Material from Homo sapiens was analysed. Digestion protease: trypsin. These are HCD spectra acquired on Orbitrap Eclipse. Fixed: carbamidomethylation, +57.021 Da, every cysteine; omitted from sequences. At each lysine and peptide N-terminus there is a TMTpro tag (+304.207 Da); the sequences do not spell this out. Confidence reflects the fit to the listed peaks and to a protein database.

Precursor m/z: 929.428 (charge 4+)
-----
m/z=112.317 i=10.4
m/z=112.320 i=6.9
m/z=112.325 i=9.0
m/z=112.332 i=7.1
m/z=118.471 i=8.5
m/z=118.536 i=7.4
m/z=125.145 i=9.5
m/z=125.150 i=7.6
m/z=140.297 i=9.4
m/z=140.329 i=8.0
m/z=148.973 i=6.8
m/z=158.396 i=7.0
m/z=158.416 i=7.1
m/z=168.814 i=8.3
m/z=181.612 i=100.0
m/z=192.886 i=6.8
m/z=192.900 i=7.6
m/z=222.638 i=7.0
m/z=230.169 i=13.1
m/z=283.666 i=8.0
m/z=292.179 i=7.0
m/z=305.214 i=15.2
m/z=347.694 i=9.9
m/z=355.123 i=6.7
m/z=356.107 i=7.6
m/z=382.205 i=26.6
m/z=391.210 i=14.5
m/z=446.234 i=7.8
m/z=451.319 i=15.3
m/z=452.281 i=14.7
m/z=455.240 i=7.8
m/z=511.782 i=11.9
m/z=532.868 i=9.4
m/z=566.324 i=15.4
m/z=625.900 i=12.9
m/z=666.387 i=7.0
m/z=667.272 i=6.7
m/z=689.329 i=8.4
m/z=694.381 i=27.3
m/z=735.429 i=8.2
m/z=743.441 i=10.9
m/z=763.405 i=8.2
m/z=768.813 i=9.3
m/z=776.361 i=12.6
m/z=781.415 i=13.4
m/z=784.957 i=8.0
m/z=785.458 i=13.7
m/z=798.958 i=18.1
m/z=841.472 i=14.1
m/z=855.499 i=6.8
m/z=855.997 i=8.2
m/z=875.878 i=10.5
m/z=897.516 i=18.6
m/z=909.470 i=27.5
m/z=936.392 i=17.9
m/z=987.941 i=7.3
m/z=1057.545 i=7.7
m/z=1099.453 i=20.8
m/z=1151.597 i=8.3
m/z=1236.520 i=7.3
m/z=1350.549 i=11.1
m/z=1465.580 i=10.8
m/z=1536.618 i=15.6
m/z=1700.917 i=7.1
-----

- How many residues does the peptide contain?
  Peptide length = 30 residues.

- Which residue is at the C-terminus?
  It is arginine (R).

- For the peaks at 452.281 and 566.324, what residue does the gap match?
  The two peaks differ by 114.043; this matches asparagine (N), residue mass 114.043.

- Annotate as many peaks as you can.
  305.214 (intact tag), 452.281 (b1), 566.324 (b2), 666.387 (a3), 667.272 (y12-17^2), 689.329 (y7), 694.381 (b3), 763.405 (b4-18), 768.813 (y14^2), 776.361 (y8), 781.415 (b4), 875.878 (y16^2), 909.470 (b5), 936.392 (y9), 987.941 (y18-17^2), 1099.453 (y10), 1151.597 (b7), 1236.520 (y11), 1350.549 (y12), 1465.580 (y13), 1536.618 (y14)

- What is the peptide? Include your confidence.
  FNQSQLEAEENEQITIADNHYCSSGQGQGR [confident]